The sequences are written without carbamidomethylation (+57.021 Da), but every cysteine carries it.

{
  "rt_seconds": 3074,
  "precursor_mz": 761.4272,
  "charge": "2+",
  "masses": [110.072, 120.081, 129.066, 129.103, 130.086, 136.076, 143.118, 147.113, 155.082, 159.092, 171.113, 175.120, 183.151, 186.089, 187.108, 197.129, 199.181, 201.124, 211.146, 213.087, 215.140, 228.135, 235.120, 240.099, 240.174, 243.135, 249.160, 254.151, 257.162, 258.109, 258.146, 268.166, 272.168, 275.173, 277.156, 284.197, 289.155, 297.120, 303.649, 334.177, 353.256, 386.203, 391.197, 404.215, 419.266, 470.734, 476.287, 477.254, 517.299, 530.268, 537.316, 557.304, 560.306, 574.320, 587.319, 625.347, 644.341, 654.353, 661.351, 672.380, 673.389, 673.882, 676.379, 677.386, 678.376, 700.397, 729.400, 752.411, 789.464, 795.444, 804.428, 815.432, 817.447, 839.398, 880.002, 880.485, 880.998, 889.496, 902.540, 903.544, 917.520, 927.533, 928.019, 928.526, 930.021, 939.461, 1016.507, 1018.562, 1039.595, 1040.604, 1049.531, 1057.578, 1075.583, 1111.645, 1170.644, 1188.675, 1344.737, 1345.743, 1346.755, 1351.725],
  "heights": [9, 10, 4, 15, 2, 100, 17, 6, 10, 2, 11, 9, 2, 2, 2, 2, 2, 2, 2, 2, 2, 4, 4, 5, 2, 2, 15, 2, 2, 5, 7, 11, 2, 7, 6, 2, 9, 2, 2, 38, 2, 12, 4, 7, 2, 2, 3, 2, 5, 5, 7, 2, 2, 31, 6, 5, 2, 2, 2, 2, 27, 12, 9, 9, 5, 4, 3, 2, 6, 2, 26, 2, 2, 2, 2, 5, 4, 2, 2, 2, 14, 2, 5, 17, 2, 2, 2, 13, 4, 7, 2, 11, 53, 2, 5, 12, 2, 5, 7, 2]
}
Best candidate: GLYLGTLMVGLEQK
Match probability: 50%
Runners-up: GLYLGTLMVGIEQK (50%)
Observed mass: 1520.840 Da
Explained peaks (top candidate): 147.113 is y1+, 275.173 is y2+, 404.215 is y3+, 517.299 is y4+, 574.320 is y5+, 673.389 is y6+, 804.428 is y7+, 917.520 is y8+, 1018.562 is y9+, 1075.583 is y10+, 1188.675 is y11+, 1351.725 is y12+, 171.113 is b2+, 334.177 is b3+, 129.103 is y1-H2O+, 130.086 is y1-NH3+, 257.162 is y2-H2O+, 258.146 is y2-NH3+, 386.203 is y3-H2O+, 1057.578 is y10-H2O+, 587.319 is b6-H2O+, 700.397 is b7-H2O+, 143.118 is a2+, 752.411 is p-H2O++, 197.129 is internal TL-H2O, 215.140 is internal TL, 240.099 is internal EQ-H2O, 243.135 is internal LE, 249.160 is internal LY-CO, 258.109 is internal EQ, 277.156 is internal LY, 136.076 is imm. Y

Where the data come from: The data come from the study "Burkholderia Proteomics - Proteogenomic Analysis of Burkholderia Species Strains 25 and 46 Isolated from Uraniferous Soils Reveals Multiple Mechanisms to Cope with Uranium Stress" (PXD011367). Taxonomy: Burkholderia sp. H5.7(2011). Experimental condition: strain: SRS-46; genome: SAMN08567954; material: cells; treatment: untreated (no uranium); dose: 0 µM uranium; time: 1 day; medium: 4 M medium with 0.04% yeast extract. Enzyme: trypsin. Acquired on Q Exactive.